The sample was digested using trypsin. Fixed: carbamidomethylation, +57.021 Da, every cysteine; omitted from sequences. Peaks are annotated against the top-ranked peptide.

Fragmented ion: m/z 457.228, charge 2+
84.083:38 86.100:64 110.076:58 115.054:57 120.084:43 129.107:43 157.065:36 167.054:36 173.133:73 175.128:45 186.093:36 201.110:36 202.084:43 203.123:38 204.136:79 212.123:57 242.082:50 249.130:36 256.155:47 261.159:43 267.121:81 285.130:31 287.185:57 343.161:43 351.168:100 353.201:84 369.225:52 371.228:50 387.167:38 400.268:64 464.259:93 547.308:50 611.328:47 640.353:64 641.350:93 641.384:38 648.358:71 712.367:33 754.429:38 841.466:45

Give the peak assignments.
120.084 = Imm-F, 202.084 = b2, 204.136 = y2, 351.168 = y3, 464.259 = y4, 611.328 = y5, 712.367 = y6

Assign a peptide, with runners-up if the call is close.
SNTFLM(ox)GK
Estimated confidence: secure, 99%
Competing matches: none in contention

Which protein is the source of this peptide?
Methyl-accepting chemotaxis protein (EGM89_02195, A0AB74KLL5, Helicobacter pylori), residues 199 to 206 (not unique: other genes encoding it, 33).

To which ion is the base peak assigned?
What appears at m/z 351.168 is y3, namely the last 3 residues (MGK), charge 1+.

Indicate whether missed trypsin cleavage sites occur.
The peptide contains none.